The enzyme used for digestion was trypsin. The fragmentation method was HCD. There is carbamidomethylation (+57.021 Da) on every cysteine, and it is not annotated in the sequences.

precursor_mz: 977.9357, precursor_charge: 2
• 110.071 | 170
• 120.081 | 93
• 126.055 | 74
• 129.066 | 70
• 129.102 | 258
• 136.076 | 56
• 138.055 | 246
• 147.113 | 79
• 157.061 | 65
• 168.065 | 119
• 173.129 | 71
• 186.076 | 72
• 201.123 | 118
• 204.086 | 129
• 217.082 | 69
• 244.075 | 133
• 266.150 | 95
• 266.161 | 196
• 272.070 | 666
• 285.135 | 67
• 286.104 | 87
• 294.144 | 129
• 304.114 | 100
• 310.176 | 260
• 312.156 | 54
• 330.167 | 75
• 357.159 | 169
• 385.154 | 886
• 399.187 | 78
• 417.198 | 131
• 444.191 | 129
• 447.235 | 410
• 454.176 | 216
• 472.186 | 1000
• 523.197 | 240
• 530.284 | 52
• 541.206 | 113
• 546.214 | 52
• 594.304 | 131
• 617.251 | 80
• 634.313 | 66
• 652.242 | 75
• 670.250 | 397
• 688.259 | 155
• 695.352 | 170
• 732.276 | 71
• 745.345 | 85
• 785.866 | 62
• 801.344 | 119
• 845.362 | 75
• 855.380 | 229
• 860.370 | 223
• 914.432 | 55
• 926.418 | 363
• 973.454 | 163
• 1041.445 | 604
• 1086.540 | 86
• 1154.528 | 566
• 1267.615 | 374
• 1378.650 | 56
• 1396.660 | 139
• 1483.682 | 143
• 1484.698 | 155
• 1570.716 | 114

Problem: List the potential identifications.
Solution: [Gln->pyro-Glu]-QCLSSELLDACTFHKY (confidence 99%)

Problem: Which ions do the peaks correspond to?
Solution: b4 at 472.19, b3 at 385.15, b2 at 272.07, y8 at 1041.45, y9 at 1154.53, y3 at 447.24, b6-H2O at 670.25, y10 at 1267.62, y7 at 926.42, y2 at 310.18, y6 at 855.38, b4-H2O at 454.18, internal HK at 266.16, y5 at 695.35, imm(H) at 110.07, a3 at 357.16, y12 M+1 at 1484.70, b6 at 688.26, y12 at 1483.68, y11 at 1396.66, a2 at 244.08, y4 at 594.30, internal LSSE at 417.20, a4 at 444.19, b7 at 801.34, internal LS at 201.12, y13 at 1570.72, b5-H2O at 541.21, internal SSE at 304.11, imm(F) at 120.08, internal SSE-H2O at 286.10, internal SEL at 330.17, internal LS-CO at 173.13, internal SE at 217.08, internal FH at 285.14, y10++ at 634.31, y13++ at 785.87, y11-H2O at 1378.65, imm(Y) at 136.08, b8 at 914.43, internal SEL-H2O at 312.16, internal CTFH at 546.21

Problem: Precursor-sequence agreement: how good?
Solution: The mass error is -1.7 ppm, as the calculated m/z is 977.9373.

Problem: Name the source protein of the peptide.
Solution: Inhibitor of carbonic anhydrase (Inhca, Q9DBD0), residues 685 to 700.